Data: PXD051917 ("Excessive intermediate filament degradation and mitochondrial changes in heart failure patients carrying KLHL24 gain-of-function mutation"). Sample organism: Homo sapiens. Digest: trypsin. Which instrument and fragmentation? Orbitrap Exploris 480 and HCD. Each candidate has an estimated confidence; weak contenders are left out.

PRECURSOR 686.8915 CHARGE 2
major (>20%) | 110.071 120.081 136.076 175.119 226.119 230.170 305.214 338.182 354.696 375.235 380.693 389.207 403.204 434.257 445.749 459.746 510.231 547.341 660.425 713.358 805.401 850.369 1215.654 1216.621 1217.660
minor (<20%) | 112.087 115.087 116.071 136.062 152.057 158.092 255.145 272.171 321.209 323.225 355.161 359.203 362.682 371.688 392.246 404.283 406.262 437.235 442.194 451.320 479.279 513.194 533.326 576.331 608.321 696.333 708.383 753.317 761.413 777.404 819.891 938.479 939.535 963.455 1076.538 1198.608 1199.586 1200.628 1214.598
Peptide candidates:
#1 [TMTpro]-ELIPQESPR	almost certain
Monoisotopic mass: 1371.7683 Da | Mass error: +0.1 ppm | Matched intensity: 21% | Protein's organism: Homo sapiens | Observed mass: 1371.768 Da | Order not shown by the fragments: P4-E6
Matched peaks: 175.119 = y1 | 660.425 = b3 | 434.257 = b1 | 547.341 = b2 | 305.214 = whole tag | 713.358 = y6 | 158.092 = y1-NH3 | 255.145 = y2-NH3 | 359.203 = y3 | 112.087 = immonium R-NH3 | 696.333 = y6-NH3 | 939.535 = y8 | 272.171 = y2 | 406.262 = a1